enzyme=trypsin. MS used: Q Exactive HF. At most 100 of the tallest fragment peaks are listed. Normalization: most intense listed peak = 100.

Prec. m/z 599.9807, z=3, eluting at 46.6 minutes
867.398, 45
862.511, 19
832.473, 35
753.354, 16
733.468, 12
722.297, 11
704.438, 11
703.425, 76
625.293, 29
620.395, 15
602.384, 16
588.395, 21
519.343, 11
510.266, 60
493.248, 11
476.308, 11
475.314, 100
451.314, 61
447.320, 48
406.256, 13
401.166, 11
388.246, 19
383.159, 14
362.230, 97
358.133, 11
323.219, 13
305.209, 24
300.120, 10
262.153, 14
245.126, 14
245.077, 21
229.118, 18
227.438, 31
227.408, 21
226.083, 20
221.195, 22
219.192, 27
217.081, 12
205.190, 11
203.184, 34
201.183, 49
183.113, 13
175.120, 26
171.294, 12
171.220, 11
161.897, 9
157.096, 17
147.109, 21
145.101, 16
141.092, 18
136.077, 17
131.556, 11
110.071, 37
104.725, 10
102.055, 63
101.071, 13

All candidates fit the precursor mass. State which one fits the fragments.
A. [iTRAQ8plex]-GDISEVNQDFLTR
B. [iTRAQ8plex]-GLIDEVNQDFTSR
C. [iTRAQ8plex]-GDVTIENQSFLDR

Pick B, [iTRAQ8plex]-GLIDEVNQDFTSR.

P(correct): 99%
Fragment assignments: 175.120 is y1+ +R; 262.153 is y2+ +S; 510.266 is y4+ +FT; 625.293 is y5+ +D; 753.354 is y6+ +Q; 867.398 is y7+ +N; 362.230 is b1+ +[iTRAQ8plex]-G; 475.314 is b2+ +L; 588.395 is b3+ +I; 703.425 is b4+ +D; 832.473 is b5+ +E; 245.126 is y2-NH3+; 493.248 is y4-NH3+; 447.320 is a2+; 217.081 is int(DE-CO); 229.118 is int(ID); 245.077 is int(DE); 358.133 is int(NQD); 101.071 is imm Q; 102.055 is imm E